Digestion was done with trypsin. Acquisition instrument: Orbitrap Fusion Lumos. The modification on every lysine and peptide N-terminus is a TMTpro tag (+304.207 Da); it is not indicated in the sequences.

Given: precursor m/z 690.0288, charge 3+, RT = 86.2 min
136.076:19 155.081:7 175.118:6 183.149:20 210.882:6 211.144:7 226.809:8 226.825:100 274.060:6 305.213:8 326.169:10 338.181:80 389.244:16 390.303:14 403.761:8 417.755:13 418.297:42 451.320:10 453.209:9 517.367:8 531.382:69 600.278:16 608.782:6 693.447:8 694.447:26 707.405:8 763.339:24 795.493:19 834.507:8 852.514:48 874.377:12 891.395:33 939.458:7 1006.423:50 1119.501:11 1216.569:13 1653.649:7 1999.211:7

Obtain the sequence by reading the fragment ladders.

The neutral mass of the precursor (m/z 690.0288, 3+) is 2067.065 Da.

y series from the C-terminal end, starting value H2O + H+ (19.018):
y1 175.118: +156.100 = R
y2 338.181: +163.063 = Y
y3 453.209: +115.028 = D
y4 600.278: +147.069 = F
y5 763.339: +163.061 = Y
y6 891.395: +128.056 = Q
y7 1006.423: +115.028 = D
y8 1119.501: +113.078 = L/I
y9 1216.569: +97.068 = P
From the end of the y ladder to the whole peptide (MH+): 851.50 = a stretch of undetermined residues

b series read N-terminus first; origin at a proton (1.007):
b1 418.297: +417.290 = L/I with the terminal +304.21
b2 531.382: +113.085 = L/I
b3 694.447: +163.065 = Y
b4 795.493: +101.046 = T
b5 852.514: +57.021 = G

Spectrum assigned to IIYTGPIDQYFDYR (calc. 2067.064 Da). The masses do not tell L from I, so that choice is not read from the ladders.

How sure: 0.99
Fragment ions: y1 at 175.118; y2 at 338.181; y3 at 453.209; y4 at 600.278; y5 at 763.339; y6 at 891.395; y7 at 1006.423; y8 at 1119.501; y9 at 1216.569; y9(2+) at 608.782; b1 at 418.297; b2 at 531.382; b3 at 694.447; b4 at 795.493; b5 at 852.514; y6-NH3 at 874.377; b5-H2O at 834.507; a1 at 390.303; int(GP) at 155.081; int(PI-CO) at 183.149; int(PI) at 211.144; int(PID) at 326.169; immonium Y at 136.076; whole tag at 305.213